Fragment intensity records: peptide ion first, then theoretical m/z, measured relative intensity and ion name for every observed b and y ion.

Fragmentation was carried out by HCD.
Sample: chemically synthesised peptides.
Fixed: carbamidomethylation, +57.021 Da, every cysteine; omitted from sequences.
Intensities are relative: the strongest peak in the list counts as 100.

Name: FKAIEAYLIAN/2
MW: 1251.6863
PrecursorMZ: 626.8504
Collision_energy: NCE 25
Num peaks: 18
133.061 66 y1+
204.098 78 y2+
276.171 8 b2+
317.182 15 y3+
412.221 5 b7++
430.266 9 y4+
460.292 9 b4+
468.763 14 b8++
525.305 8 b9++
560.824 3 b10++
589.334 8 b5+
593.329 7 y5+
660.372 12 b6+
793.409 3 y7+
823.435 32 b7+
936.519 100 b8+
1049.603 99 b9+
1120.640 49 b10+

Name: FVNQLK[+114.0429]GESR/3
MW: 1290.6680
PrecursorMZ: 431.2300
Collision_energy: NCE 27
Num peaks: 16
175.119 6 y1+
247.144 18 b2+
262.151 21 y2+
345.680 26 y5++
361.187 5 b3+
391.194 6 y3+
402.222 9 y6++
448.215 100 y4+
466.251 19 y7++
489.246 14 b4+
523.273 30 y8++
572.807 10 y9++
602.330 10 b5+
690.353 34 y5+
803.437 22 y6+
931.496 4 y7+

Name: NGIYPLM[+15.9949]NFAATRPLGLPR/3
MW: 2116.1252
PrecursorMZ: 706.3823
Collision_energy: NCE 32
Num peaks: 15
172.072 41 b2+
175.119 3 y1+
272.172 3 y2+
285.156 68 b3+
448.219 3 b4+
490.804 4 y9++
526.322 6 y10++
599.856 4 y11++
652.414 5 y6+
656.878 12 y12++
730.396 14 y13++
786.938 10 y14++
835.464 100 y15++
916.996 60 y16++
973.538 3 y17++

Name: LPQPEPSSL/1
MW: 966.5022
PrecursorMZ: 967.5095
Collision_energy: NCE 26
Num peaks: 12
211.144 3 b2+
339.203 11 b3+
403.219 46 y4+
436.255 3 b4+
532.261 2 y5+
565.298 57 b5+
629.314 100 y6+
662.351 2 b6+
749.383 5 b7+
757.373 13 y7+
836.415 7 b8+
854.425 21 y8+

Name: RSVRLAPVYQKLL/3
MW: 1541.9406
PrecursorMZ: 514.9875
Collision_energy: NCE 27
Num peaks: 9
132.102 4 y1+
245.186 26 y2+
342.219 3 b6++
373.281 6 y3+
440.280 19 b8++
521.811 46 b9++
585.841 90 b10++
649.888 100 b11++
706.430 6 b12++

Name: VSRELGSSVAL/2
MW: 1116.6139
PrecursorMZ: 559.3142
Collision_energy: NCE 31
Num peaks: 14
132.102 36 y1+
187.108 3 b2+
203.139 52 y2+
302.207 1 y3+
408.714 7 b8++
458.248 2 b9++
472.251 4 b4+
585.336 7 b5+
642.357 5 b6+
729.389 15 b7+
816.421 100 b8+
915.489 83 b9+
986.527 37 b10+
1018.553 3 y10+

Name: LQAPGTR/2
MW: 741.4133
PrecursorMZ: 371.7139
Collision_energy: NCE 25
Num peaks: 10
175.119 3 y1+
215.624 8 y4++
242.150 46 b2+
251.143 3 y5++
313.187 14 b3+
315.172 3 y6++
333.188 2 y3+
430.241 52 y4+
501.278 100 y5+
629.337 13 y6+

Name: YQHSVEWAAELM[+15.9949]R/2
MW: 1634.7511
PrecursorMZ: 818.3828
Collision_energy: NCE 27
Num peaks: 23
175.119 5 y1+
292.129 13 b2+
429.188 36 b3+
435.238 5 y3+
516.220 15 b4+
564.281 6 y4+
615.289 8 b5+
635.318 11 y5+
672.822 100 y11++
706.355 14 y6+
731.327 2 b12++
736.851 2 y12++
744.331 14 b6+
892.435 24 y7+
930.410 5 b7+
1001.448 4 b8+
1021.477 29 y8+
1072.485 3 b9+
1120.546 21 y9+
1201.527 6 b10+
1207.578 38 y10+
1314.611 2 b11+
1344.636 16 y11+

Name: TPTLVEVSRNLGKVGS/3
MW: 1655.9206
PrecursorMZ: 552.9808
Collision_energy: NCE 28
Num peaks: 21
106.050 3 y1+
163.071 3 y2+
199.108 36 b2+
262.140 3 y3+
300.155 10 b3+
413.239 9 b4+
447.256 7 y5+
492.280 9 b9++
508.796 14 y10++
512.308 5 b5+
573.317 52 y11++
622.852 100 y12++
641.350 2 b6+
674.383 2 y7+
679.394 57 y13++
698.401 3 b13++
729.917 88 y14++
778.444 14 y15++
917.516 3 y9+
983.552 3 b9+
1145.627 2 y11+